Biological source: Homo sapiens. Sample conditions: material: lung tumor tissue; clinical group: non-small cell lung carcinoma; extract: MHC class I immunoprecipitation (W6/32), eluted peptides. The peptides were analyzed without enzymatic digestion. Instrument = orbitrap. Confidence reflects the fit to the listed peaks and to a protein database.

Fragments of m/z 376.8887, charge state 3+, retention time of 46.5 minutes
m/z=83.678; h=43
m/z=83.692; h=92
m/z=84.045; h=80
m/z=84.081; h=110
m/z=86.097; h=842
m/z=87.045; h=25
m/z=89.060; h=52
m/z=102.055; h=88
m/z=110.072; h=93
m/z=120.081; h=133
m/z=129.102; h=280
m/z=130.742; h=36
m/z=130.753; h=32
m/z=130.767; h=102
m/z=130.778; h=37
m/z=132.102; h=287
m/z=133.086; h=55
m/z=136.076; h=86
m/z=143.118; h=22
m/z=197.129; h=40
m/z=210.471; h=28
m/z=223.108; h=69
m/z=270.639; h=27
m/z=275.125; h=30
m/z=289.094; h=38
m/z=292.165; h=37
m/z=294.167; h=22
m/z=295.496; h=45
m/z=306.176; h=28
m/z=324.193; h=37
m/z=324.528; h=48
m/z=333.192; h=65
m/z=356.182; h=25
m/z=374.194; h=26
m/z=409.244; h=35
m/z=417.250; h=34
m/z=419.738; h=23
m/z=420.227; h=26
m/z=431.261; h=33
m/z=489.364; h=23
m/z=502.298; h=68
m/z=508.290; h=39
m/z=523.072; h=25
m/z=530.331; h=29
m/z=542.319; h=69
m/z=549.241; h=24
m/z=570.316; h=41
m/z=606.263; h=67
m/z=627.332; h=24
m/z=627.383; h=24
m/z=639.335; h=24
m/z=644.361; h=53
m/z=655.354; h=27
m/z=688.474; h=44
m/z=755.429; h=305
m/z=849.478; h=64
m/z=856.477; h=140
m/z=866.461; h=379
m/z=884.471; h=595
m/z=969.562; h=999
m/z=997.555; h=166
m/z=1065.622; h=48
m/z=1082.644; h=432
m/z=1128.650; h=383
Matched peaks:
| m/z | ion |
|---|---|
| 132.102 | y1 +L |
| 294.167 | b2 +HR |
| 570.316 | b4 +YL |
| 627.332 | b5 +G |
| 755.429 | b6 +K |
| 884.471 | b7 +E |
| 997.555 | b8 +I |
| 542.319 | y5-17 |
| 409.244 | y7-18^2+ |
| 866.461 | b7-18 |
| 856.477 | a7 |
| 969.562 | a8 |
| 1128.650 | parent |
| 84.045 | immonium E-18 |
| 84.081 | immonium K-17 |
| 86.097 | immonium L/I |
| 102.055 | immonium E |
| 110.072 | immonium H |
| 136.076 | immonium Y |
Leading candidate: HRYLGKEIL
Chance of being right: 99%
Competing matches: n/a
Formula: C52H85N15O13
Calculated monoisotopic mass: 1127.6451 Da
Intensity explained: 65%
Bonds covered: 6 of 8
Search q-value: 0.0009
Protein match: Fc receptor-like protein 5 (FCRL5, Q96RD9)
Taxon: Homo sapiens
Precursor neutral mass: 1127.644 Da
Order not fixed by the main ion series: H1-R2, Y3-L4